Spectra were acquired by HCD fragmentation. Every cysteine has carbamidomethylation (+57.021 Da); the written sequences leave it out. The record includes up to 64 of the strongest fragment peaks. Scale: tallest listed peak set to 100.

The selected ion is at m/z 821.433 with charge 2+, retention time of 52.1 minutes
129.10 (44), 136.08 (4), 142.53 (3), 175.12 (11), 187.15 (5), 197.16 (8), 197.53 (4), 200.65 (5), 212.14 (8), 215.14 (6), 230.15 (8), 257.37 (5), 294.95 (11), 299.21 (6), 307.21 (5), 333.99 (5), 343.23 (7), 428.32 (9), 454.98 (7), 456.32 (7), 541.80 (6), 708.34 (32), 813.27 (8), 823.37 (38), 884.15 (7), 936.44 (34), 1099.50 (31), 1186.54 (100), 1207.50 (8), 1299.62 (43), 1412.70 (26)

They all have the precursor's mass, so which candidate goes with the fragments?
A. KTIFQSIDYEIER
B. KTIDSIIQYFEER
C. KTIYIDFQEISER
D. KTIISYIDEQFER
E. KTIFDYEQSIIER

D: KTIISYIDEQFER. Matched fragment ions of the b and y series: 5 for A, 5 for B, 5 for C, 11 for D and 5 for E.

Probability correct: 99%
Ion assignments: y9 1186.54, y10 1299.62, y6 823.37, y7 936.44, y5 708.34, y8 1099.50, y11 1412.70, y1 175.12, a4 428.32, b2 230.15, b2-H2O 212.14, b4 456.32, b3 343.23, int. TI 215.14, int. TI-CO 187.15, imm Y 136.08